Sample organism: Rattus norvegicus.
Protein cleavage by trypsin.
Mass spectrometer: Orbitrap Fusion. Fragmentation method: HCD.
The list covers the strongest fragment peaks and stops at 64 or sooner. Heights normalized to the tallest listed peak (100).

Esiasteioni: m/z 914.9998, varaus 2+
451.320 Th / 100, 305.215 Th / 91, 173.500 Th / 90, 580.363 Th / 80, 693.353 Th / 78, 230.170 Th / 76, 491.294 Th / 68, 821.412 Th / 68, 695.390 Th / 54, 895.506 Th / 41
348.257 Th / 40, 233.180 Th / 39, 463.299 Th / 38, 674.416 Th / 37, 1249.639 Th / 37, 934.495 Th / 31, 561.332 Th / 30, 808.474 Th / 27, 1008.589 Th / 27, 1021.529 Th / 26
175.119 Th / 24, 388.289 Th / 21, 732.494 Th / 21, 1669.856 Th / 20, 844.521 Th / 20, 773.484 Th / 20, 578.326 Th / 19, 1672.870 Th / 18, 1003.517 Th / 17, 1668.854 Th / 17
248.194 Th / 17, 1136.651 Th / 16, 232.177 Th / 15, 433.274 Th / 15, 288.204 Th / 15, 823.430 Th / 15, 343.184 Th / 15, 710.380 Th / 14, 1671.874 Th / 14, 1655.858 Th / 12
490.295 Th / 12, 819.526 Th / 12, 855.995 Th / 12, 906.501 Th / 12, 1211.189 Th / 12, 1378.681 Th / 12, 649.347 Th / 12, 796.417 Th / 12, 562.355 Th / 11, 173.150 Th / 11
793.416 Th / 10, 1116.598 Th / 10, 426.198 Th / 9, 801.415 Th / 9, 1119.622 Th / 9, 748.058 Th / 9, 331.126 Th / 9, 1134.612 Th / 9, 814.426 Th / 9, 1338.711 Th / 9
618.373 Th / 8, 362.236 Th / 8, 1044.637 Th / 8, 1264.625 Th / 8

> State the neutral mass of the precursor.
Neutral mass: 1827.985 Da; formula: (m/z − 1.00728) × 2.

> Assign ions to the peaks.
451.320 (y1 +K(tmtpro)) | 580.363 (y2 +E) | 695.390 (y3 +D) | 808.474 (y4 +L) | 895.506 (y5 +S) | 1008.589 (y6 +L) | 1136.651 (y7 +Q) | 1338.711 (y9 +SD) | 491.294 (b1 +(tmtpro)-W) | 578.326 (b2 +S) | 693.353 (b3 +D) | 821.412 (b4 +Q) | 934.495 (b5 +L) | 1021.529 (b6 +S) | 1134.612 (b7 +L) | 1249.639 (b8 +D) | 1378.681 (b9 +E) | 562.355 (y2-H2O) | 1119.622 (y7-NH3) | 1003.517 (b6-H2O) | 1116.598 (b7-H2O) | 463.299 (a1) | 793.416 (a4) | 906.501 (a5) | 331.126 (int SDQ) | 305.215 (tag ion)

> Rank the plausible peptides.
(tmtpro)-WSDQLSLDEK(tmtpro) (very high)

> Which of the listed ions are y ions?
y1, y2, y3, y4, y5, y6, y7 and y9.

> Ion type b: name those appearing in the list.
b1, b2, b3, b4, b5, b6, b7, b8 and b9.